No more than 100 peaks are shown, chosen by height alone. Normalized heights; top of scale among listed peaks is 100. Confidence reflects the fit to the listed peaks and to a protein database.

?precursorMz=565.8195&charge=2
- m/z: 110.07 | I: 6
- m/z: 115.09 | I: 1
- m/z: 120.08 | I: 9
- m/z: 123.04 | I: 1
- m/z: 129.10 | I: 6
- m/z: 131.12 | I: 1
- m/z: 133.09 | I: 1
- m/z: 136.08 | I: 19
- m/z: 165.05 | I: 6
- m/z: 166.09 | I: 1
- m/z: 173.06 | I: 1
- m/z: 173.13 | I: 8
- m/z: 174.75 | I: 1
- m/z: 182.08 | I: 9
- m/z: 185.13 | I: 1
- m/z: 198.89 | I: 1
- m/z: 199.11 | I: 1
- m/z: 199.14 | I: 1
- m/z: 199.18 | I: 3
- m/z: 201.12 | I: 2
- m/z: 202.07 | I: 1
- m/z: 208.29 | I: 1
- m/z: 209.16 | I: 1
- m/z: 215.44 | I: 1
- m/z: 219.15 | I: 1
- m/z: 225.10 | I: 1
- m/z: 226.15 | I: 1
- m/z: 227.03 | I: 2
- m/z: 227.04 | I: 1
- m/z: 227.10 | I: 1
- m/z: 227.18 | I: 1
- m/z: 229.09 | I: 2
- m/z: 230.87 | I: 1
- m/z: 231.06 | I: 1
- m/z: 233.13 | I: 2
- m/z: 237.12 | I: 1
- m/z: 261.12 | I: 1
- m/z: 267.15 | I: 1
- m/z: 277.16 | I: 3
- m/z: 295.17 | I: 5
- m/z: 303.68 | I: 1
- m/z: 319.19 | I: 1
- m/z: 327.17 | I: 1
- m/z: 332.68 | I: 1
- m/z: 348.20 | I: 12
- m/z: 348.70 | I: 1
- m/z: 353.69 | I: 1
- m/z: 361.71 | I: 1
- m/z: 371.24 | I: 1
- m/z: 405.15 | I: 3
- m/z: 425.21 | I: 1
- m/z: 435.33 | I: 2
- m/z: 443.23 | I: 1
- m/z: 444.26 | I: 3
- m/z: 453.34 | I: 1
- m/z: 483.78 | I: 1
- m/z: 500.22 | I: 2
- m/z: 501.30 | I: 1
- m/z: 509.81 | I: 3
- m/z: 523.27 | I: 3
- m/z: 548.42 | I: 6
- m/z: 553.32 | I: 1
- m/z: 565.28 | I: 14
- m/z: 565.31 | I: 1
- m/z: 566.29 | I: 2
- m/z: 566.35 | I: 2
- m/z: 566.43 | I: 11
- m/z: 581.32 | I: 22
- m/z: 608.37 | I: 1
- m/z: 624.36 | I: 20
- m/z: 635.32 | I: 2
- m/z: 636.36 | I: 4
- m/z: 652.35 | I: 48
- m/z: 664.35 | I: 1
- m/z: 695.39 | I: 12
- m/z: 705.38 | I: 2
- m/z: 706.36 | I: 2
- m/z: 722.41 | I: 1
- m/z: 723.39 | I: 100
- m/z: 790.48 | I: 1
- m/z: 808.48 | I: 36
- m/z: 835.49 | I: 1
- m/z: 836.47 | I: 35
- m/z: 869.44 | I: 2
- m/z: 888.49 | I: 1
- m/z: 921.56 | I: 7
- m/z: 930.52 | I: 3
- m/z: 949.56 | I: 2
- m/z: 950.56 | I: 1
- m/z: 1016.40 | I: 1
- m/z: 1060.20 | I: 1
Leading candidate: SLSRHAALLY
Assignment confidence: 99%
Modified residues: none
Calculated mass: 1129.6244 Da
Bonds covered: 7 of 9
Protein: Peroxisomal acyl-coenzyme A oxidase 3 (ACOX3, O15254)
Residues: 599-608
Organism: Homo sapiens
Precursor neutral mass: 1129.624 Da
Order not shown by the fragments: S1-L2, S3-R4
Ion assignments:
ion	m/z
b7	723.39
b6	652.35
a8	808.48
b8	836.47
b5	581.32
a6	624.36
Y immonium	136.08
a7	695.39
y1	182.08
a2	173.13
a9	921.56
H immonium	110.07
y2	295.17
b4	444.26
int. LL-CO	199.18
y8	930.52
b7-NH3	706.36
b2	201.12
b9	949.56
b7-H2O	705.38
b6-NH3	635.32
a5	553.32
int. LL	227.18
int. AL	185.13
b9 M+1	950.56

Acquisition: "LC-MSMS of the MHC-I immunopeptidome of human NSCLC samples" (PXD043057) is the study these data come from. This sample is of Homo sapiens origin. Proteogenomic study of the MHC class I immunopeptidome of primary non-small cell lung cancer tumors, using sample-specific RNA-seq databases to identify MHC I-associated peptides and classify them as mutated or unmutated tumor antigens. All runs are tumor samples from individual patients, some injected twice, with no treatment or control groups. Prep note: protease digestion skipped. Data were collected on orbitrap.